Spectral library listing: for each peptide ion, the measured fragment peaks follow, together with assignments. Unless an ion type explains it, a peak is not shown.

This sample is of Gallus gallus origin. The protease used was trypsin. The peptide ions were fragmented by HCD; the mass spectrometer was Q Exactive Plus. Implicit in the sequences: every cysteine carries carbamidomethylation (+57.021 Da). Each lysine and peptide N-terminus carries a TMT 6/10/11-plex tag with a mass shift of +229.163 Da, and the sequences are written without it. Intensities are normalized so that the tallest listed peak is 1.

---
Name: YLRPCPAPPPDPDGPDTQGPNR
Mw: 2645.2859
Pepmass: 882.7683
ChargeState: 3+
productMz: [175.119,195.113,213.087,230.170,310.138,369.188,393.235,407.192,426.210,443.235,460.255,482.190,506.322,508.780,509.285,522.222,544.299,577.266,592.824,641.350,645.393,662.421,672.340,683.308,731.828,747.390,780.356,853.430,877.092,902.467,924.425,941.442,987.980,1056.473,1059.595,1070.569,1087.590,1136.493,1153.521,1365.595,1462.658,1493.778,1559.695]
rel: [0.064,0.039,0.060,0.113,0.136,0.031,0.059,0.219,0.049,0.061,0.093,0.051,0.035,0.037,0.041,0.056,0.459,0.062,0.577,0.171,0.107,0.050,0.377,0.034,0.351,1.000,0.130,0.245,0.061,0.080,0.032,0.632,0.045,0.043,0.262,0.096,0.338,0.069,0.759,0.102,0.093,0.073,0.038]
assignment: ["y1","int. PP","int. PD","intact tag","int. PPD","y3-NH3","b1","int. PPPD","y4-NH3","y4","b5++","int. PDPDG","b2","b6++","b6++ M+1","int. PPDPD","b7++","y11++","b8++","b9++","b3-NH3","b3","y6","y13++","y14++","b11++","y15++","b13++","precursor-NH3+++","b5-NH3","y9-NH3","y9","b16++","y10","a7","b7-NH3","b7","y11-NH3","y11","y13","y14","b11","y15"]
Confidence in the match: firm, 99%

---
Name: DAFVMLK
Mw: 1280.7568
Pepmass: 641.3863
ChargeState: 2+
productMz: [120.081,230.170,345.196,376.273,388.238,416.234,489.358,535.305,563.301,620.402,662.369,719.465,793.409,866.532,906.487,937.566]
rel: [0.058,1.000,0.460,0.565,0.147,0.259,0.225,0.127,0.425,0.330,0.426,0.177,0.371,0.080,0.181,0.124]
assignment: ["Imm-F","intact tag","b1","y1","a2","b2","y2","a3","b3","y3","b4","y4","b5","y5","b6","y6"]
Confidence in the match: firm, 99%

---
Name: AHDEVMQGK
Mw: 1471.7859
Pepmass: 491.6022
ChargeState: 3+
productMz: [101.071,102.055,104.053,110.071,219.636,230.170,245.076,277.150,301.207,341.671,376.275,391.204,416.271,433.295,438.264,544.328,553.291,561.355,682.337,692.391,753.405,781.397]
rel: [0.109,0.109,0.201,0.952,0.230,0.701,0.051,0.561,0.117,1.000,0.439,0.239,0.046,0.520,0.172,0.259,0.300,0.391,0.290,0.232,0.054,0.167]
assignment: ["Imm-Q","Imm-E","Imm-M","Imm-H","b2++","intact tag","int. DE","b3++","b1","b4++","y1","b5++","y2-NH3","y2","b2","y3-NH3","b3","y3","b4","y4","a5","b5"]
Confidence in the match: firm, 99%

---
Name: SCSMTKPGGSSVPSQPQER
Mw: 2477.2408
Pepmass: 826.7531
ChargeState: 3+
productMz: [175.119,226.118,230.169,289.207,313.150,317.202,355.162,477.231,512.246,529.271,564.265,577.307,654.344,667.305,682.852,695.300,726.365,744.362,760.881,769.886,810.418,819.422,820.747,824.387,841.414,841.949,892.480,911.462,940.487,957.996,966.490,975.495,1001.504,1027.514,1081.529,1114.536,1152.559,1171.567,1228.579,1325.641]
rel: [0.425,0.124,0.676,0.076,0.069,0.130,0.107,0.070,0.218,0.293,0.088,1.000,0.098,0.075,0.080,0.096,0.143,0.079,0.123,0.499,0.080,0.736,0.252,0.092,0.819,0.115,0.099,0.119,0.062,0.061,0.089,0.288,0.090,0.097,0.127,0.065,0.211,0.082,0.097,0.929]
assignment: ["y1","int. QP","intact tag","a1","int. PSQ","b1","int. PQE","b2","y4-NH3","y4","b3","b6++","b8++","a4","b9++","b4","b10++","y6","b11-H2O++","b11++","b12-H2O++","b12++","precursor-H2O+++","y7-NH3","y7","y14++","y15++","b14++","y8","y16++","b15-H2O++","b15++","y17++","y9","y18++","y10","b18++","y11","y12","y13"]
Confidence in the match: firm, 99%

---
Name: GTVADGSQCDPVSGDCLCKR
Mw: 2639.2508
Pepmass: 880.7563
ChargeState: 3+
productMz: [101.071,133.044,169.133,175.119,197.128,230.170,287.191,360.245,388.240,459.311,483.262,487.311,558.348,569.295,612.807,673.371,702.359,710.863,730.387,817.421,874.757,945.480,965.523,984.444,1041.950,1077.485,1105.518,1137.569,1203.515,1207.575,1220.540,1224.591,1233.555,1420.713]
rel: [0.026,0.041,0.064,0.053,0.031,0.126,0.028,0.024,0.084,0.042,0.285,0.092,0.094,0.035,0.049,0.299,0.028,1.000,0.052,0.086,0.059,0.082,0.045,0.135,0.041,0.035,0.031,0.031,0.028,0.049,0.365,0.107,0.068,0.065]
assignment: ["Imm-Q","Imm-C(cam)","int. PV-CO","y1","int. PV","intact tag","b1","a2","b2","a3","y5++","b3","b4","y7++","y8++","b5","y10-NH3++","y10++","b6","b7","precursor-H2O+++","b8","y5","y15++","y16++","y17++","b9","y7","b10-NH3","y8-NH3","b10","y8","b19++","y10"]
Confidence in the match: firm, 99%

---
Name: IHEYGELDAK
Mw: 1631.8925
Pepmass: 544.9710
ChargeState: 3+
productMz: [102.055,110.071,136.075,159.076,187.071,201.123,221.091,229.118,230.170,240.659,300.155,305.181,315.258,343.253,350.133,376.275,386.713,406.218,415.222,447.312,452.319,470.739,479.744,480.312,536.290,562.339,581.358,593.797,609.355,675.423,744.421,772.414,804.461,829.437,861.489,930.489,958.483]
rel: [0.439,0.250,0.683,0.066,0.100,0.034,0.087,0.060,0.494,0.353,0.043,0.558,0.164,0.359,0.081,0.514,0.258,0.039,0.542,1.000,0.102,0.086,0.299,0.773,0.035,0.948,0.070,0.035,0.674,0.296,0.049,0.115,0.055,0.142,0.190,0.089,0.202]
assignment: ["Imm-E","Imm-H","Imm-Y","int. GE-CO","int. GE","int. LD-CO","int. YG","int. LD","intact tag","b2++","int. GEL","b3++","a1","b1","int. EYG","y1","b4++","b5-H2O++","b5++","y2","a2","b6-H2O++","b6++","b2","b7++","y3","a3","b8++","b3","y4","a4","b4","y5","b5","y6","a6","b6"]
Confidence in the match: firm, 99%